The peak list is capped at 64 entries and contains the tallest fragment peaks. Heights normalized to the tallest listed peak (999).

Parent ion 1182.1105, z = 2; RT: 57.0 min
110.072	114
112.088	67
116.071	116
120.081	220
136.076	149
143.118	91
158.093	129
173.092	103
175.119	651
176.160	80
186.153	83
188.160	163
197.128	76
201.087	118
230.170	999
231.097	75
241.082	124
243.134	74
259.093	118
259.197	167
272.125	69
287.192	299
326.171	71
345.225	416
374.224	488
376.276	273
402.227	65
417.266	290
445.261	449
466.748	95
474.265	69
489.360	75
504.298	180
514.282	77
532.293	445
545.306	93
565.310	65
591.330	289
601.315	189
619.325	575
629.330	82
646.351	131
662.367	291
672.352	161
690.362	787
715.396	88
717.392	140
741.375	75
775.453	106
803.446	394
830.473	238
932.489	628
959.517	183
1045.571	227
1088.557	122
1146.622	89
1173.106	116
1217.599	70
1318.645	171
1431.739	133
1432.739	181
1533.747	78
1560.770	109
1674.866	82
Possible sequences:
  (+229.16)-GSASSALELTEEELATAEAVR (confident)
Modified residues: a TMT 6/10/11-plex tag on the N-terminus
Chemical formula: C96[13C]4H168N25[15N]O39
Explained intensity: 85%
Bond coverage: 19 of 20
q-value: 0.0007
Order not fixed by the main ion series: A19-V20
Interpreted peaks:
m/z 175.119: y1
m/z 345.225: y3
m/z 474.265: y4
m/z 545.306: y5
m/z 646.351: y6
m/z 717.392: y7
m/z 830.473: y8
m/z 959.517: y9
m/z 1088.557: y10
m/z 1217.599: y11
m/z 1318.645: y12
m/z 1431.739: y13
m/z 1560.770: y14
m/z 287.192: b1
m/z 374.224: b2
m/z 445.261: b3
m/z 532.293: b4
m/z 619.325: b5
m/z 690.362: b6
m/z 803.446: b7
m/z 932.489: b8
m/z 1045.571: b9
m/z 1146.622: b10
m/z 1533.747: b13
m/z 158.093: y1-NH3
m/z 629.330: y6-NH3
m/z 514.282: b4-H2O
m/z 601.315: b5-H2O
m/z 672.352: b6-H2O
m/z 259.197: a1
m/z 417.266: a3
m/z 504.298: a4
m/z 591.330: a5
m/z 662.367: a6
m/z 775.453: a7
m/z 1173.106: precursor-H2O^2
m/z 173.092: internal-AT
m/z 201.087: internal-AE
m/z 231.097: internal-TE
m/z 241.082: internal-EE-H2O
m/z 243.134: internal-LE
m/z 259.093: internal-EE
m/z 272.125: internal-AEA
m/z 112.088: Imm-R-NH3
m/z 230.170: tag ion
m/z 1432.739: y13 13C

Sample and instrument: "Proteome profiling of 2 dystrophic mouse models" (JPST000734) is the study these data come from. Derived from Mus musculus. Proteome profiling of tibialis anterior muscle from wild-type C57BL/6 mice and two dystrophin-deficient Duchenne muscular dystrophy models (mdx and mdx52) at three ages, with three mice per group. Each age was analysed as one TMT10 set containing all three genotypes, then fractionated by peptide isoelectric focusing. Digestion was done with trypsin. Instrument used: Q Exactive. Fragmentation used: HCD.